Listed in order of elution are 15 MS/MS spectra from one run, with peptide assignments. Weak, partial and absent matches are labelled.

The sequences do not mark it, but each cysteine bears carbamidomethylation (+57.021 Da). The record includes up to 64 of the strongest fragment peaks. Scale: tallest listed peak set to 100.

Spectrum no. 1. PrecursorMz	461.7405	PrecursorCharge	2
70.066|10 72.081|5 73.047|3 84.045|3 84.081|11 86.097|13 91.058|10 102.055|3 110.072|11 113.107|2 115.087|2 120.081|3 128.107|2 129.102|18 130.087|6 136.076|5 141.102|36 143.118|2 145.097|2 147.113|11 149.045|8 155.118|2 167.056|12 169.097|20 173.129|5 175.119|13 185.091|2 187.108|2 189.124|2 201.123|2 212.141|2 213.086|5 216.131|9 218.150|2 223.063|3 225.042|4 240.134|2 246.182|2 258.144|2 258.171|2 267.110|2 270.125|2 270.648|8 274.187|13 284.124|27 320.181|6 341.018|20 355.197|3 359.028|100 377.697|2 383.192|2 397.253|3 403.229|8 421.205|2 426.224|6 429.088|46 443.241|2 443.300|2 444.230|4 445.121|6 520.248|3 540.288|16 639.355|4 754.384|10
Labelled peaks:
141.102	a2
284.124	b3
169.097	b2
540.288	y4
175.119	y1
274.187	y2
110.072	Imm-H
754.384	y6
70.066	a1
270.648	y4++
403.229	y3
320.181	y5++
72.081	Imm-V
639.355	y5
355.197	a4
84.045	Imm-E-H2O
102.055	Imm-E
520.248	b5
377.697	y6++
383.192	b4
Top candidate: (+26)-AADVHEVR 65% or another sequence or form 35%

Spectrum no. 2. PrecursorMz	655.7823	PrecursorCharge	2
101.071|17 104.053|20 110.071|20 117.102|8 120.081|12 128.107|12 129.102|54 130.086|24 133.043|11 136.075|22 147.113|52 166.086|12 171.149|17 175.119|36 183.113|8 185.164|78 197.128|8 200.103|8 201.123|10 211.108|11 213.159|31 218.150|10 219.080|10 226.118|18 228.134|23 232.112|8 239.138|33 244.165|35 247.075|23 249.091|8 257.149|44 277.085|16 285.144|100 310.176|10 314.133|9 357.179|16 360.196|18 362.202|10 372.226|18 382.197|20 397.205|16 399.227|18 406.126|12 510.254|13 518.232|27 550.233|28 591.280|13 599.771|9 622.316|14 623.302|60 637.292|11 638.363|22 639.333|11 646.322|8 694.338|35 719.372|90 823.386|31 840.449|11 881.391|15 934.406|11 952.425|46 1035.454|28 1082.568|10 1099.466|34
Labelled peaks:
719.372	y6
129.102	y1-H2O
147.113	y1
130.086	y1-NH3
247.075	b2
136.075	Imm-Y
104.053	Imm-M
101.071	Imm-Q
622.316	y5
362.202	y3
219.080	a2
Top candidate: MDS(fo)TEPPYSQK 65% or MDST(fo)EPPYSQK 20% or another sequence or form 15%
The fragments leave the site open.

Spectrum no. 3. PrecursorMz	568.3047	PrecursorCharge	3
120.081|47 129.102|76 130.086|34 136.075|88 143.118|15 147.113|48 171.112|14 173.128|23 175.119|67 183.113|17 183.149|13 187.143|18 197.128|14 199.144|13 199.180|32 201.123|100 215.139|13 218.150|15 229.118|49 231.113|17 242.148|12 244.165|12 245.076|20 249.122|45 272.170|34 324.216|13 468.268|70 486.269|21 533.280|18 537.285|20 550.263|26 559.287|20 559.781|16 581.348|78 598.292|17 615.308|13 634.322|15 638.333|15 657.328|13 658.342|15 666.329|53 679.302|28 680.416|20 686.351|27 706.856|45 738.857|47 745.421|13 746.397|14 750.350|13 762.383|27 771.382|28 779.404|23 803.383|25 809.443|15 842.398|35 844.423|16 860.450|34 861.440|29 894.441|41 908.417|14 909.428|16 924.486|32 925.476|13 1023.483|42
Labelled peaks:
581.348	y5
468.268	y4
175.119	y1
666.329	b5
120.081	b2-NH3++
706.856	b12-NH3++
1023.483	b8
894.441	b7
924.486	y8
762.383	b6-NH3
779.404	b6
680.416	y6
537.285	b4
638.333	a5
Top candidate: RVH(ox)QEIDEVIGHVR 60% or another sequence or form 40%

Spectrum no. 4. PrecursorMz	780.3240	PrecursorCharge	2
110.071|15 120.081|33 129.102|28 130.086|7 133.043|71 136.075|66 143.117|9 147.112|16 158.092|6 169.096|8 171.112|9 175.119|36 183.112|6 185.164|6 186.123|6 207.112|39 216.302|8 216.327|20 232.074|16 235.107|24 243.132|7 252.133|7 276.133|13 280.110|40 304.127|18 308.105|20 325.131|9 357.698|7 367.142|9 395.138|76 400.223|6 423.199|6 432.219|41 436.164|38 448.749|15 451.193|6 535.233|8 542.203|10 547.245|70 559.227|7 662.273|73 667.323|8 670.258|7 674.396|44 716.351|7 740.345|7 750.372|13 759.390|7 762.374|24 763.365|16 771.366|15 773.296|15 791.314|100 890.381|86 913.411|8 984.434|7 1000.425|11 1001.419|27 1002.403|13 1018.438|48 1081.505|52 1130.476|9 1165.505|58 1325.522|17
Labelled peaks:
791.314	y6
890.381	y7
395.138	b3
662.273	y5
133.043	Imm-C(cam)
547.245	y4
136.075	Imm-Y
1165.505	y9
1018.438	y8
432.219	y3
280.110	CF-CO internal
207.112	a2
436.164	CFQ internal
175.119	y1
120.081	Imm-F
1001.419	y8-NH3
235.107	b2
308.105	CF internal
1325.522	y10
232.074	AC internal
773.296	y6-H2O
276.133	FQ internal
1000.425	y8-H2O
542.203	b4
367.142	a3
535.233	CFQV internal
670.258	b5
158.092	y1-NH3
Top candidate: YACFQVEN(deam)DQER 99%

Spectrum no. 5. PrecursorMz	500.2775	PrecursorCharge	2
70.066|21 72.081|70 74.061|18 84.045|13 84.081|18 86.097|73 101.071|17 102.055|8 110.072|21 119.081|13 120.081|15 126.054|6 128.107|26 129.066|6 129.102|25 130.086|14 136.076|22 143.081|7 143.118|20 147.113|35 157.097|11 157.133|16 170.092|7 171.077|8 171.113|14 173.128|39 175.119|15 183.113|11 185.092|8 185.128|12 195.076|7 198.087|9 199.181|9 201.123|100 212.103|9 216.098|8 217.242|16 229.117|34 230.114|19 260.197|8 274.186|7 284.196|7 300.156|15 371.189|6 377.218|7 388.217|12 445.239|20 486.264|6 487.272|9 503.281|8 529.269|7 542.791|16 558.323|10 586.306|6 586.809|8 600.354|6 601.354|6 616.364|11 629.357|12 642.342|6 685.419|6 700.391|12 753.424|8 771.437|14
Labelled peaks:
201.123	a2
86.097	Imm-L/I
147.113	y1
229.117	b2
129.102	y1-H2O
70.066	Imm-P
445.239	y5
84.081	Imm-K-NH3
300.156	b3
130.086	y1-NH3
771.437	y9
700.391	y8
388.217	y4
629.357	y7
558.323	y6
212.103	GPG internal
753.424	y9-H2O
377.218	y9-H2O++
371.189	b4
Top candidate: DLAAALGPGSK 99%

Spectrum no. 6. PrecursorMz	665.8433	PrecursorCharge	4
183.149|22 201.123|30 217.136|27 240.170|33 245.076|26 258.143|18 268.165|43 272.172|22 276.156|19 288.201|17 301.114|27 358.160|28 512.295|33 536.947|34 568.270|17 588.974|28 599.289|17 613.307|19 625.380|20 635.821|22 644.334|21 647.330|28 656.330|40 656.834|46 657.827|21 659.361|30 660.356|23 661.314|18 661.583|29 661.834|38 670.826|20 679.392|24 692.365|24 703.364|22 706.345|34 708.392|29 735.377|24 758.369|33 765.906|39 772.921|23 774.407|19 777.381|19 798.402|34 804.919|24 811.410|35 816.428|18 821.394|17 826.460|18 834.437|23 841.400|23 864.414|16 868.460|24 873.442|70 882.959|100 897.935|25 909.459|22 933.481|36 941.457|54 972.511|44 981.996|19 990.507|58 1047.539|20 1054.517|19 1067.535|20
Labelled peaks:
882.959	y14++
990.507	y16++
268.165	b2
765.906	y12++
661.834	parent-NH3++++ isotope
933.481	y15++
798.402	y20+++
240.170	a2
708.392	y11++
661.583	parent-NH3++++
588.974	y14+++
301.114	QGD internal
834.437	y13++
777.381	b7-H2O
981.996	y16-NH3++
568.270	b5
Top candidate: (+26)-LQGDQINTPHDVLVEYQQRPQR 30% or another sequence or form 70%

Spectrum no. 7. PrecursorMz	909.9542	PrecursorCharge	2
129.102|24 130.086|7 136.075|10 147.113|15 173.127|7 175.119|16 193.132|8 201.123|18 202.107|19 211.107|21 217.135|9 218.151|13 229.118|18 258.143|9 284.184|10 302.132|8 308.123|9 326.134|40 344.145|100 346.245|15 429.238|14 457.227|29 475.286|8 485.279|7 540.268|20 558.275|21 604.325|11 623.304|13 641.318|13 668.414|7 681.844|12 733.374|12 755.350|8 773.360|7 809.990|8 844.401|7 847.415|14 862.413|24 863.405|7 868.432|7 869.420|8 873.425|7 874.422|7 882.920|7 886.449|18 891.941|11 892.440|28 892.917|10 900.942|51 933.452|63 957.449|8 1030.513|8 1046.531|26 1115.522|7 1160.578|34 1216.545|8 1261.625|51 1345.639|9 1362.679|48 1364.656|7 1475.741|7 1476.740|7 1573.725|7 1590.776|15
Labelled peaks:
344.145	b3
933.452	y8
900.942	parent-H2O++
1261.625	y11
1362.679	y12
326.134	b3-H2O
1160.578	y10
457.227	b4
1046.531	y9
129.102	y1-H2O
862.413	y7
211.107	b2-H2O
558.275	b5
540.268	b5-H2O
201.123	a2
229.118	b2
886.449	b8
147.113	y1
346.245	y3
1590.776	y14
218.151	y2
641.318	b6-H2O
733.374	y6
681.844	y12++
604.325	y5
258.143	EK internal
1345.639	y12-NH3
475.286	y4
755.350	b7-H2O
869.420	b8-NH3
130.086	y1-NH3
868.432	b8-H2O
844.401	y7-H2O
773.360	b7
1476.740	y13 isotope
1475.741	y13
Top candidate: (ac)-VSDLTTNLAEEEEKAK 85% or another sequence or form 15%

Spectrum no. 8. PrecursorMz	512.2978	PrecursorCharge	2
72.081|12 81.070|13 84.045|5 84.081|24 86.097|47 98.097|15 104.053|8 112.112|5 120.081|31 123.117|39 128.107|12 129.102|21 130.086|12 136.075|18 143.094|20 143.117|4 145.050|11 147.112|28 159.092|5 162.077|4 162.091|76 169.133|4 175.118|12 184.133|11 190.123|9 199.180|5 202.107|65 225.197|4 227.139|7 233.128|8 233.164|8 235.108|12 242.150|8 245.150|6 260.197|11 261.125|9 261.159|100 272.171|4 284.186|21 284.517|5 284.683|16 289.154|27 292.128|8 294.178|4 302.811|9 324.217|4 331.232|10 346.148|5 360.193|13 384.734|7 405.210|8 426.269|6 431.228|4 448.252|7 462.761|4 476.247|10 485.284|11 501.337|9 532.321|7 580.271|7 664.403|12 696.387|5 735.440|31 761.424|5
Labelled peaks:
261.159	a2
86.097	Imm-L/I
735.440	y7
147.112	y1
289.154	b2
84.081	Imm-K-NH3
129.102	y1-H2O
136.075	Imm-Y
98.097	a1
360.193	b3
72.081	Imm-V
664.403	y6
130.086	y1-NH3
260.197	y2
331.232	y3
501.337	y5
242.150	GLA internal
292.128	AYG internal
405.210	AYGL internal
580.271	b5
Top candidate: (+26)-VYAYGLALK 85% or another sequence or form 15%

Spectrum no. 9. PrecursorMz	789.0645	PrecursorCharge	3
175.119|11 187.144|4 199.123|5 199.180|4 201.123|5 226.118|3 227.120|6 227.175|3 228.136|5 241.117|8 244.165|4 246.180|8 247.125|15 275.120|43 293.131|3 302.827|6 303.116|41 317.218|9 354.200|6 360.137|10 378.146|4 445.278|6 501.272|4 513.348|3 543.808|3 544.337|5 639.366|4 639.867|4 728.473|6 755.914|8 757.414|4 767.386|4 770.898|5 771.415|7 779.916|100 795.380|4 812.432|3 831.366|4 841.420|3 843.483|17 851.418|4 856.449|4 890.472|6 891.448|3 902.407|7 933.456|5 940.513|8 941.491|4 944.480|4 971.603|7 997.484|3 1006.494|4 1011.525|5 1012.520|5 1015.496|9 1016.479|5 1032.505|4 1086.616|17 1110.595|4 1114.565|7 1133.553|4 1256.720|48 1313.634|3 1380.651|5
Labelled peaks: no ion series assigned
Top candidate: not identified

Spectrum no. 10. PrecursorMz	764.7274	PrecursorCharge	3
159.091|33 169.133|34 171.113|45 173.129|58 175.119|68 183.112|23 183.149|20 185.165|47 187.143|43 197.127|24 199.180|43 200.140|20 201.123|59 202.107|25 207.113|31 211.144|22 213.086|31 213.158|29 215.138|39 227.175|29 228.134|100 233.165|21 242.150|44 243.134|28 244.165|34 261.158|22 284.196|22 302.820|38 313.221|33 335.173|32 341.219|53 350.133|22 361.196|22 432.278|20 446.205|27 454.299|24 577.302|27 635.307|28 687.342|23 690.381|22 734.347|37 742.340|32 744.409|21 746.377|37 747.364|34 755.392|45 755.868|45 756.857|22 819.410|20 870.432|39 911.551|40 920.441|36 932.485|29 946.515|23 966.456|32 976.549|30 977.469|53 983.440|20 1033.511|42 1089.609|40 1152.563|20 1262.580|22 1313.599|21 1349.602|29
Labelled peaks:
228.134	b3
341.219	b4
171.113	b2
242.150	AGL internal
1033.511	y8
870.432	y7
159.091	Imm-W
313.221	a4
1349.602	y11
454.299	b5
1262.580	y10
284.196	GLL internal
432.278	y4
200.140	a3
Top candidate: VAGLLVLNYSNDYN(deam)HWLATK 75% or another sequence or form 25%

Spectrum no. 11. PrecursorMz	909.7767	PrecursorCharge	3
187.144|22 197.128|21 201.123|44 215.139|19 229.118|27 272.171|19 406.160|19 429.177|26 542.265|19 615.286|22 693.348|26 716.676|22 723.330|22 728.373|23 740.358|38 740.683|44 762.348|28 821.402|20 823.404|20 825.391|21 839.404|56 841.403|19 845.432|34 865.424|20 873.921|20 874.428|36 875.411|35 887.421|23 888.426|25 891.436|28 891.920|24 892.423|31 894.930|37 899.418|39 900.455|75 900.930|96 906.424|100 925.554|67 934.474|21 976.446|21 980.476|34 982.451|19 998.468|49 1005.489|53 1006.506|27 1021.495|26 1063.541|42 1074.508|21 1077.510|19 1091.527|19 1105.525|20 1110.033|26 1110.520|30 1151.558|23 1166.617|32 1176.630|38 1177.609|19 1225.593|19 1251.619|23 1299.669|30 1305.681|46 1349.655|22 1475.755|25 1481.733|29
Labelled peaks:
906.424	y8
1005.489	y9
201.123	a2
874.428	y16++ isotope
980.476	b8
229.118	b2
429.177	b4-H2O
888.426	y8-H2O
1251.619	y11
723.330	b6
825.391	y15++
873.921	y16++
865.424	y16-NH3++
542.265	b5-H2O
1077.510	b9
Top candidate: DIMSIYKEPPPGM(ox)FVVPDTVDMTK via the M+1 peak 50% or DIMSIYKEPPP(ox)GMFVVPDTVDMTK via the M+1 peak 35% or another sequence or form 15%
The fragments leave the site open.

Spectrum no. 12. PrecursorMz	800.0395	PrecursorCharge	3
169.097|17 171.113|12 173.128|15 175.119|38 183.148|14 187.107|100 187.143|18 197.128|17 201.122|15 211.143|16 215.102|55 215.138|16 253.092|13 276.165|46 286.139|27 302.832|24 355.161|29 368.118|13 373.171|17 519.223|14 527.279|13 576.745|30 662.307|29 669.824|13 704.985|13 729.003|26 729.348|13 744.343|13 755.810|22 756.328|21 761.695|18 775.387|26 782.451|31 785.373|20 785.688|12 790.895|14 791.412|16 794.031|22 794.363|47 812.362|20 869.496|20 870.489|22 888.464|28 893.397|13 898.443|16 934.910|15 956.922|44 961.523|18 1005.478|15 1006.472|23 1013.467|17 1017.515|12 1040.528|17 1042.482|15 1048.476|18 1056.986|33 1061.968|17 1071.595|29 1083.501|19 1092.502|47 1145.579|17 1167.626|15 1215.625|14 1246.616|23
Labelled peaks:
187.107	a2
215.102	b2
1092.502	y19++
794.363	parent-NH3+++
276.165	y2
956.922	y16++
175.119	y1
1056.986	y18++
662.307	y5
355.161	b4-H2O
888.464	y7
286.139	b3
775.387	y6
1246.616	y10
794.031	parent-H2O+++
755.810	y12-NH3++
812.362	y13-NH3++
1083.501	y19-H2O++
1048.476	y18-NH3++
761.695	y20+++
1145.579	y9
373.171	b4
1013.467	y17++
173.128	SL-CO internal
201.122	SL internal
171.113	VA internal
1017.515	y8
Top candidate: DVASLGSQLQDTQELLQEETR with a calcium ion in place of two protons (+37.947 Da); the site is not settled 90%

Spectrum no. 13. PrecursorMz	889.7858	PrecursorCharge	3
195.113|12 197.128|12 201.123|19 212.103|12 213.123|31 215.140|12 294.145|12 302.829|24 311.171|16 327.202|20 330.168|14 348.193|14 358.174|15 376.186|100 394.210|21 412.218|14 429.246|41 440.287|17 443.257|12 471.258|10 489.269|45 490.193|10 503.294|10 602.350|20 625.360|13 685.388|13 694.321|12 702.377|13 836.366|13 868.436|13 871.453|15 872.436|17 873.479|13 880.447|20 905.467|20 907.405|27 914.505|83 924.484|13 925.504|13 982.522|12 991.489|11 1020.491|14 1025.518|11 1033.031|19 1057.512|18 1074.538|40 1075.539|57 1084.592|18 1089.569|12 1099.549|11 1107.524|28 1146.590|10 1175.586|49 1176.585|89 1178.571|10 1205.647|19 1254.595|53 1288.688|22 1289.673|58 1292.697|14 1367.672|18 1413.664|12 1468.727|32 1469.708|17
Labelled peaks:
429.246	y4
201.123	a2
1033.031	y18++
872.436	b15++
412.218	y4-NH3
625.360	y6
868.436	y15++
924.484	y8
1089.569	y19++
982.522	y17++
490.193	b4
1146.590	y20++
1178.571	y10-NH3
Top candidate: IDM(ox)NLTDLLGELQRDPW(ox)PVPQGK 35% or IDM(ox)NLTDLLGELQRDP(ox)WPVPQGK 5% or another sequence or form 60%
The fragments leave the site open.

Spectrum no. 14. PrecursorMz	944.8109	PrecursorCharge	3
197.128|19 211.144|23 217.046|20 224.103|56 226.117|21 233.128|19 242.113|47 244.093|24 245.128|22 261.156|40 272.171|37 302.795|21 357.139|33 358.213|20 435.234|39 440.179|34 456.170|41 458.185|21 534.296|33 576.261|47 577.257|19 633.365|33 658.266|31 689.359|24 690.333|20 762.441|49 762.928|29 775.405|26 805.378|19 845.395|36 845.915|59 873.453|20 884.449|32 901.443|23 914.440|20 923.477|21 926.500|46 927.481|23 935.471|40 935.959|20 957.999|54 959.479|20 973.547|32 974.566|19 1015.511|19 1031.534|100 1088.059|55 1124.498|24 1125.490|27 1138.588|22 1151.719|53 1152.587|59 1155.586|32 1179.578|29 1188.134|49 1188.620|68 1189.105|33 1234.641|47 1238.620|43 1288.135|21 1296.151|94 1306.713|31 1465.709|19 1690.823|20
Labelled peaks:
1031.534	y18++
1296.151	y23++
1152.587	y20++
224.103	b2-H2O
1088.059	y19++
957.999	y17++
762.441	y14++
1188.134	y21++
576.261	y5
242.113	b2
1238.620	y22++
261.156	y2
440.179	b4-H2O
357.139	b3
884.449	y16++
1155.586	y11
658.266	b6
689.359	y6
244.093	QD internal
211.144	LP internal
1138.588	y11-NH3
458.185	b4
914.440	b16-H2O++
873.453	y8
Top candidate: (ac)-AQDTAELFFEDVRLPANALLGEENK 45% or another sequence or form 55%

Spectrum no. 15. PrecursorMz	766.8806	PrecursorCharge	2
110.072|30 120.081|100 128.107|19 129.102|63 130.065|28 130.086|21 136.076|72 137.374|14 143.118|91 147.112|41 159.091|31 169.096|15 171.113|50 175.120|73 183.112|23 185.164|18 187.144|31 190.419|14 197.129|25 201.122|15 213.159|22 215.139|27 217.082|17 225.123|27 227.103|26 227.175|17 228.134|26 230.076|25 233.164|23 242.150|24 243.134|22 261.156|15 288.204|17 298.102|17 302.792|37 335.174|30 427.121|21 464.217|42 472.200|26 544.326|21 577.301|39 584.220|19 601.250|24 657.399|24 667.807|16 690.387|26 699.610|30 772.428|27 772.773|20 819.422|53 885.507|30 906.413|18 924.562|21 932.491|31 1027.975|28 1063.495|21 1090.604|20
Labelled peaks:
129.102	y1-H2O
819.422	y7
464.217	y4
147.112	y1
577.301	y5
335.174	y3
215.139	a2
225.123	b2-H2O
690.387	y6
472.200	b4
601.250	b5
243.134	b2
130.086	y1-NH3
584.220	b5-NH3
Top candidate: (fo)-TLNDELEIIEGMK 80% or T(fo)LNDELEIIEGMK 5%
The fragments leave the site open.

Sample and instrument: The specimen is from Mus musculus. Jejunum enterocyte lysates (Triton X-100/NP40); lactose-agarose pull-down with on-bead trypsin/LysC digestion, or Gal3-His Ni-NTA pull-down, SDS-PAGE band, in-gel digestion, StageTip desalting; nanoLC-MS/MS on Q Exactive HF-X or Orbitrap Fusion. The sample: strain: C57BL/6; material: jejunum enterocytes. Cleaved with trypsin. Ions fragmented via HCD.